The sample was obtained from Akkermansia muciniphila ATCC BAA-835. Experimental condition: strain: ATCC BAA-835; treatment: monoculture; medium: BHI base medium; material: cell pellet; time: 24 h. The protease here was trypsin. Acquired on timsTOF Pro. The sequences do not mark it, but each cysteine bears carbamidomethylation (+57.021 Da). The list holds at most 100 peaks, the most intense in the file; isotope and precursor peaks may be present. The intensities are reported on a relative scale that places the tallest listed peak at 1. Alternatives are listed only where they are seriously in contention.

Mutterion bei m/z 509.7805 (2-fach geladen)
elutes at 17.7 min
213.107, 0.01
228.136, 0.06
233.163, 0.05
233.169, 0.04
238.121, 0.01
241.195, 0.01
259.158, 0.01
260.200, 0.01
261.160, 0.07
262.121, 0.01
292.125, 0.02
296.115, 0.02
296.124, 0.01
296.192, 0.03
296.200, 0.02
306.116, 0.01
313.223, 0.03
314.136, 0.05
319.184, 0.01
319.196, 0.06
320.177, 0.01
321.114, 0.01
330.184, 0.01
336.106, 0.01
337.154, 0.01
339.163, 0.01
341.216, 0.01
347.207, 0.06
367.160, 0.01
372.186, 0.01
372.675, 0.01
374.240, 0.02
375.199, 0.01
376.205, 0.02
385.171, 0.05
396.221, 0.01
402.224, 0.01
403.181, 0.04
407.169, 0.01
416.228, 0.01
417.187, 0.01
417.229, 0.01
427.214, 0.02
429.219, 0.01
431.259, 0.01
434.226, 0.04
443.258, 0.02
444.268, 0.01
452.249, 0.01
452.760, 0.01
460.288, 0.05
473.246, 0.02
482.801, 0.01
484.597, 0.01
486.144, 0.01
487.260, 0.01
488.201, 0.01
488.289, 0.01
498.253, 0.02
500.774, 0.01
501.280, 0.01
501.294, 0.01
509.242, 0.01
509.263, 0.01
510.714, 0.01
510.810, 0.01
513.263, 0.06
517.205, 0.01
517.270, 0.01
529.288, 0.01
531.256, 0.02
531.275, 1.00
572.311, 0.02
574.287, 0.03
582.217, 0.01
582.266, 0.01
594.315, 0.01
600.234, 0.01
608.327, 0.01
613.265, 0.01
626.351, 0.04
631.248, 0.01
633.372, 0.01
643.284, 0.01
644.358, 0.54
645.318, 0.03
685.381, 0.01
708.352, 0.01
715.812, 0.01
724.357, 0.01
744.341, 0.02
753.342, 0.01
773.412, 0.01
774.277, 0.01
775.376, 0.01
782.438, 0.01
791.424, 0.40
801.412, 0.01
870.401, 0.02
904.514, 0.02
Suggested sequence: GGLFLPDTAK
Estimated confidence: secure
Could also be: none in contention
Elemental formula: C47H75N11O14 | Theoretical neutral mass: 1017.5495 Da | Protein's organism: Akkermansia muciniphila | Observed mass: 1017.546 Da | Termini: one end was not made by the enzyme | Residues the ladder does not order: A9-K10
Explained peaks: 228.14 = b3, 233.16 = int. LF-CO, 261.16 = int. LF, 296.12 = int. PDT-H2O, 314.14 = int. PDT, 319.20 = y3, 347.21 = a4, 374.24 = int. LFL, 375.20 = b4, 385.17 = int. PDTA, 396.22 = y7^2+, 427.21 = int. LPDT, 434.23 = y4, 452.76 = y8^2+, 460.29 = a5, 488.29 = b5, 500.77 = prec-H2O^2+, 501.28 = prec-H2O^2+ isotope, 513.26 = y5-H2O, 531.28 = y5, 626.35 = y6-H2O, 644.36 = y6, 773.41 = y7-H2O, 791.42 = y7, 801.41 = b8, 904.51 = y8